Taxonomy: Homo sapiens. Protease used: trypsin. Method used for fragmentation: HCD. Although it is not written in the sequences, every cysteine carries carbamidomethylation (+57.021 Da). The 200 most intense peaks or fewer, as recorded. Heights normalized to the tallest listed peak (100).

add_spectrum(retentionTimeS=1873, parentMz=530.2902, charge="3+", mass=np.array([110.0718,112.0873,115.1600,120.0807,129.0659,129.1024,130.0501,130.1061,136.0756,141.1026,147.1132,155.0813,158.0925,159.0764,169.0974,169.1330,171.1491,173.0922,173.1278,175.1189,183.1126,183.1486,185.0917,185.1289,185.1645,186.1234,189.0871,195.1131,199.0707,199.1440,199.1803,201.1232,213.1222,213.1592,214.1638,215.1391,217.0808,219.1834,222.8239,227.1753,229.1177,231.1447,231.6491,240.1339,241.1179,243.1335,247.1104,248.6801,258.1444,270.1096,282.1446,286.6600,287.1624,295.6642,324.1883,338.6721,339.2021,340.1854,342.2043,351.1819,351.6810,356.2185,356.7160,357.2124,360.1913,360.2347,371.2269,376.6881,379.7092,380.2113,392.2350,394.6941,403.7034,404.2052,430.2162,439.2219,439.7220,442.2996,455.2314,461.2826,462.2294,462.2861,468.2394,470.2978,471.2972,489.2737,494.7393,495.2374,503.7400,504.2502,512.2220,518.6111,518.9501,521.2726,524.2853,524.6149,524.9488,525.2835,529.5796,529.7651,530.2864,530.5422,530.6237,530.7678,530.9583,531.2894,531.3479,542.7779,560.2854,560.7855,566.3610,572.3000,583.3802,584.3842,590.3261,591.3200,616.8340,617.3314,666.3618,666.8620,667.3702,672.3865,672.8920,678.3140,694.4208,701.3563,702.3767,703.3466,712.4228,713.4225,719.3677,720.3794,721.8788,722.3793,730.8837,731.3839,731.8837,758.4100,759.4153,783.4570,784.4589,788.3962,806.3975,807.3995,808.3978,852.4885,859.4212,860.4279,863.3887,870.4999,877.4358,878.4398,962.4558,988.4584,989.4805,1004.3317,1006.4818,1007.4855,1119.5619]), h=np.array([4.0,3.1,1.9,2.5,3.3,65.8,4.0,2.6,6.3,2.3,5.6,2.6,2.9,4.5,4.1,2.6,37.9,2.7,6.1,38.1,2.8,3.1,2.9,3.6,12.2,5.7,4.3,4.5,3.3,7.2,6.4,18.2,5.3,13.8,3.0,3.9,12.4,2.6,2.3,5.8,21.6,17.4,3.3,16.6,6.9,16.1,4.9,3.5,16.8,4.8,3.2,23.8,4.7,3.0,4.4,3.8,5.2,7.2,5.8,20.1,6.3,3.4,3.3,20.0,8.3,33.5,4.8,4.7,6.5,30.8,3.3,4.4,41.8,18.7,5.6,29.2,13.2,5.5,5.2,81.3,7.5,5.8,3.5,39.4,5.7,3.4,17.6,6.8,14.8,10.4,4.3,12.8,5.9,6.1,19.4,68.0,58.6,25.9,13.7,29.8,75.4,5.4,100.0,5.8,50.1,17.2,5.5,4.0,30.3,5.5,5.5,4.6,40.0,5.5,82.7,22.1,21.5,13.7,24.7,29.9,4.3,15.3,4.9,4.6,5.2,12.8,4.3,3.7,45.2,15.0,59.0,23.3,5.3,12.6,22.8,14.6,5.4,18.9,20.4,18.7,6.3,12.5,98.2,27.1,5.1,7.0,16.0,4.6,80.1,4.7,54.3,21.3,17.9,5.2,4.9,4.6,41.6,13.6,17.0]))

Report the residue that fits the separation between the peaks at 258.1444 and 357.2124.
Here the gap is 99.0680, a match for valine (V) with its residue mass of 99.0684.

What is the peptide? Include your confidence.
KEVLLEASEETGKR [confident, 99%]

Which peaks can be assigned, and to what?
175.1189 y1+
360.2347 y3+
461.2826 y4+
231.1447 y4++
590.3261 y5+
295.6642 y5++
719.3677 y6+
360.1913 y6++
806.3975 y7+
403.7034 y7++
877.4358 y8+
439.2219 y8++
1006.4818 y9+
503.7400 y9++
1119.5619 y10+
560.2854 y10++
666.3618 y12++
730.8837 y13++
258.1444 b2+
357.2124 b3+
470.2978 b4+
583.3802 b5+
712.4228 b6+
783.4570 b7+
392.2350 b7++
870.4999 b8+
158.0925 y1-NH3+
286.6600 y5-H2O++
701.3563 y6-H2O+
351.1819 y6-H2O++
788.3962 y7-H2O+
394.6941 y7-H2O++
859.4212 y8-H2O+
430.2162 y8-H2O++
494.7393 y9-H2O++
721.8788 y13-H2O++
240.1339 b2-H2O+
241.1179 b2-NH3+
339.2021 b3-H2O+
340.1854 b3-NH3+
852.4885 b8-H2O+
442.2996 a4+
524.2853 p-H2O+++
524.6149 p-NH3+++
530.2864 p+++
159.0764 internal-AS
185.1645 internal-VL-CO
186.1234 internal-GK
189.0871 internal-SE-CO
199.0707 internal-SE-H2O
199.1803 internal-LL-CO
201.1232 internal-EV-CO
213.1592 internal-VL
215.1391 internal-LE-CO
217.0808 internal-SE
227.1753 internal-LL
229.1177 internal-EV
243.1335 internal-LE
342.2043 internal-EVL
356.2185 internal-LLE
112.0873 Imm-R-NH3
214.1638 internal-VL M+1
231.6491 y4++ M+1
287.1624 y5-H2O++ M+1
351.6810 y6-H2O++ M+1
404.2052 y7++ M+1
439.7220 y8++ M+1
462.2861 y4+ M+1
471.2972 b4+ M+1
495.2374 y9-H2O++ M+1
524.9488 p-NH3+++ M+1
525.2835 p-NH3+++ M+2
530.6237 p+++ M+1
530.9583 p+++ M+2
531.2894 p+++ M+3
560.7855 y10++ M+1
584.3842 b5+ M+1
666.8620 y12++ M+1
713.4225 b6+ M+1
731.3839 y13++ M+1
731.8837 y13++ M+2
784.4589 b7+ M+1
807.3995 y7+ M+1
808.3978 y7+ M+2
860.4279 y8-H2O+ M+1
878.4398 y8+ M+1
1007.4855 y9+ M+1

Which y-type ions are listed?
y1, y3, y4, y5, y6, y7, y8, y9, y10, y12 and y13.